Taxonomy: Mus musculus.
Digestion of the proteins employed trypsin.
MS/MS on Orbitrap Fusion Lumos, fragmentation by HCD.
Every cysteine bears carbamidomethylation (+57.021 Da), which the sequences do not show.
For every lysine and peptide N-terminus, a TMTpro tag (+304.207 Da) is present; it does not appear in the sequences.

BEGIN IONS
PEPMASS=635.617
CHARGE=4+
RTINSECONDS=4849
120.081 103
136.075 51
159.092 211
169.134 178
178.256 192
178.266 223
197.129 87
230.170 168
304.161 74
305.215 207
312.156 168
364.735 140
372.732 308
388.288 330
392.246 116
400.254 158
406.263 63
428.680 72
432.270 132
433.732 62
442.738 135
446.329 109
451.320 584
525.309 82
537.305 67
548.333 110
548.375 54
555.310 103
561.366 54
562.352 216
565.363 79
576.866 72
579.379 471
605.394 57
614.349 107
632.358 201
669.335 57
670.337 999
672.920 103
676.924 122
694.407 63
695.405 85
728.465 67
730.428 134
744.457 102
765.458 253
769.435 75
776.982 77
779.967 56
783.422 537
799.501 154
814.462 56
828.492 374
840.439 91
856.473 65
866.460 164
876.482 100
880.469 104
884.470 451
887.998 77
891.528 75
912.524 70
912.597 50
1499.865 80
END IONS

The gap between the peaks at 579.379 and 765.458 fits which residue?
A residue mass of 186.079, that of tryptophan (W), matches the observed gap of 186.079.

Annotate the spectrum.
immonium F 120.081; immonium Y 136.075; immonium W 159.092; int. PV-CO 169.134; int. PV 197.129; whole tag 305.215; int. PVD 312.156; b1 392.246; y1 451.320; int. DK 548.333; b2 555.310; y2-H2O 561.366; y2-NH3 562.352; y2 579.379; b3 670.337; y5++ 672.920; int. DKF 695.405; y6++ 730.428; int. PVDK 744.457; y3 765.458; y7++ 779.967; b4 783.422; b9++ 814.462; y8++ 828.492; a5 856.473; b5-H2O 866.460; b5 884.470; b10++ 887.998; int. PVDKF 891.528; y4 912.524

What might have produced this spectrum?
SYDLTPVDKFWQK, probability 99%

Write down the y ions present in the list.
y1, y2, y3, y4, y5, y6, y7 and y8.

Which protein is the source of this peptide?
Sec1 family domain-containing protein 1 (Scfd1, Q8BRF7), residues 313 to 325.